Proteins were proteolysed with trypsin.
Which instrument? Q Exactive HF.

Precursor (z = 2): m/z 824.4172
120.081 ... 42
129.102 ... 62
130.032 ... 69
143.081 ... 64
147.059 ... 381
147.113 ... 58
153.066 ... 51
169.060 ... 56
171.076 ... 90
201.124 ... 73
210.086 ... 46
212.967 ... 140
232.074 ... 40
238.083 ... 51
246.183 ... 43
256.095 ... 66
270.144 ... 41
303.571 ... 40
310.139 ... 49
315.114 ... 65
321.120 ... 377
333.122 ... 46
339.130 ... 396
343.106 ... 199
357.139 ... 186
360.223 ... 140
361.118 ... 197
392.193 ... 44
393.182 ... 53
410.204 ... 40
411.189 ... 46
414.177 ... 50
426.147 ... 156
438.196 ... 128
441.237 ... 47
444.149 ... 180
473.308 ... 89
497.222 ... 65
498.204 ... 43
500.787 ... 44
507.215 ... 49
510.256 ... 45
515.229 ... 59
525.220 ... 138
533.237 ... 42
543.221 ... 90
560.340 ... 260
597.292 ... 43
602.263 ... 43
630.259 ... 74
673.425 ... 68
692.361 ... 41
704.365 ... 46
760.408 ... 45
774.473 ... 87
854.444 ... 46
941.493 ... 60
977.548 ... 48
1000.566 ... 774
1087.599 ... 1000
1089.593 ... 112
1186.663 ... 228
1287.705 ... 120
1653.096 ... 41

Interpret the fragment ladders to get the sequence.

Precursor m/z 824.4172 at 2+ works out to 1646.820 Da neutral mass.

The y series is read from the C-terminus and starts from water plus a proton (19.018):
y1 147.113: +128.095 = K
y2 246.183: +99.070 = V
y3 360.223: +114.040 = N
y4 473.308: +113.085 = L/I
y5 560.340: +87.032 = S
y6 673.425: +113.085 = L/I
y7 774.473: +101.048 = T
y9 1000.566: +226.093 = a gap that could be E + P
y10 1087.599: +87.033 = S
y11 1186.663: +99.064 = V
y12 1287.705: +101.042 = T
Difference between MH+ and the last y ion: 360.12 = a gap that could be C(+71.04) + W

Reading, N- to C-terminus: {360.12}TVS{226.093}TLSLNVK (unresolved stretches are given as masses). Each L may be isoleucine.

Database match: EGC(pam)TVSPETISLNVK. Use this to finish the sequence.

The gap of 360.12 is EGC(pam), calculated 360.110.
The gap of 226.093 is PE, calculated 226.095.
Peptide mass: 1646.819 Da (calculated).

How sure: high
Labelled peaks: y1 at 147.113, y2 at 246.183, y3 at 360.223, y4 at 473.308, y5 at 560.340, y6 at 673.425, y7 at 774.473, y9 at 1000.566, y9^2 at 500.787, y10 at 1087.599, y11 at 1186.663, y12 at 1287.705, b3 at 361.118, y1-H2O at 129.102, b2-H2O at 169.060, b3-H2O at 343.106, b4-H2O at 444.149, b5-H2O at 543.221, b6-H2O at 630.259, a3 at 333.122, int. TV at 201.124, int. GC(pam) at 232.074, int. PETI at 441.237